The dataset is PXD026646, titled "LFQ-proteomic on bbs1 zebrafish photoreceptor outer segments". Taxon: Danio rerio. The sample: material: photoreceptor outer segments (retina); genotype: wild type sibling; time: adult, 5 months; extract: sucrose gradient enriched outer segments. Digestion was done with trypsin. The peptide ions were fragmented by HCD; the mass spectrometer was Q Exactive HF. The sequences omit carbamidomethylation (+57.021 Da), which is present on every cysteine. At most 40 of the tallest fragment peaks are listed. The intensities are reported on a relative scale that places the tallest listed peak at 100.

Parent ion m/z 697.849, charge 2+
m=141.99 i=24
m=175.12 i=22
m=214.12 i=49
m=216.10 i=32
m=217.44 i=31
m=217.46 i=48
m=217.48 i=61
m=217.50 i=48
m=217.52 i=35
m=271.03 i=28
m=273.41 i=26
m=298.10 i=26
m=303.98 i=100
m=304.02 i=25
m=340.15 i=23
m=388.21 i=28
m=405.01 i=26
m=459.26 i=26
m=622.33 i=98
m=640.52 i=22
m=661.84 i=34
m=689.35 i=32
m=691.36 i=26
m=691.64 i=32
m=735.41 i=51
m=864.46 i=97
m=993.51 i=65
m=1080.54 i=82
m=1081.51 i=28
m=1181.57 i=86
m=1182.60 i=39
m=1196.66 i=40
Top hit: VNTSEEIYNAVR (prob. 99%)
Elemental formula: C59H95N17O22; Calculated mass: 1393.6838 Da; Matched intensity: 46%; Bond coverage: 8 of 11; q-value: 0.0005; Residues the ladder does not order: V1-N2, N9-V11
Peaks accounted for: [(175.12, "y1"), (459.26, "y4"), (622.33, "y5"), (735.41, "y6"), (864.46, "y7"), (993.51, "y8"), (1080.54, "y9"), (1181.57, "y10"), (214.12, "b2"), (689.35, "precursor-NH3²⁺"), (216.10, "int(NT)")]